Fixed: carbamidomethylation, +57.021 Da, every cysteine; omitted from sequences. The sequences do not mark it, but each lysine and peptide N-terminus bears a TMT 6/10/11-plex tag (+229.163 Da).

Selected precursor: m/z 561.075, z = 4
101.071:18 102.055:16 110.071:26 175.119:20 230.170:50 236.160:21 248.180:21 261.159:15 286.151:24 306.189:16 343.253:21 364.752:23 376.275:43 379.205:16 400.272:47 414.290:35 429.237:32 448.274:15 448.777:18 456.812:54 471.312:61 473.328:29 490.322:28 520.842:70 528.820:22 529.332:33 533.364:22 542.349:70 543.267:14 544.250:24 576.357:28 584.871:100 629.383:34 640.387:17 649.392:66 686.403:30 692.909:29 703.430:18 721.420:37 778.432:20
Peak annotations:
* 376.275 = y1
* 473.328 = y2
* 364.752 = y4^2+
* 400.272 = y5^2+
* 456.812 = y6^2+
* 520.842 = y7^2+
* 584.871 = y8^2+
* 649.392 = y9^2+
* 692.909 = y10^2+
* 721.420 = y11^2+
* 343.253 = b1
* 471.312 = b2
* 542.349 = b3
* 629.383 = b4
* 686.403 = b5
* 576.357 = y8-NH3^2+
* 640.387 = y9-H2O^2+
* 101.071 = Q immonium
* 102.055 = E immonium
* 230.170 = tag ion
Best match: LQASGNGSEQQLAVRPK - 99%
Formula: C90[13C]8H167N27[15N]2O30; Theoretical neutral mass: 2240.2643 Da; Matched intensity: 66%; Bonds covered: 15 of 16; Residues whose order the peaks leave open: V14-R15

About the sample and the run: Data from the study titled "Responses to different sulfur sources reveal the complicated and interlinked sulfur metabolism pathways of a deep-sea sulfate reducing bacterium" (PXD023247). Sample source (organism): Oceanidesulfovibrio marinus. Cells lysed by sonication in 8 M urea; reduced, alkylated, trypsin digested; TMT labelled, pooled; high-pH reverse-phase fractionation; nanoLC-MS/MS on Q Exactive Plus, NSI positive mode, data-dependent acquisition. The sample: run type: fraction series; strain: CS1; material: cells. Digestion was done with trypsin. Spectra from Q Exactive Plus, fragmentation method HCD.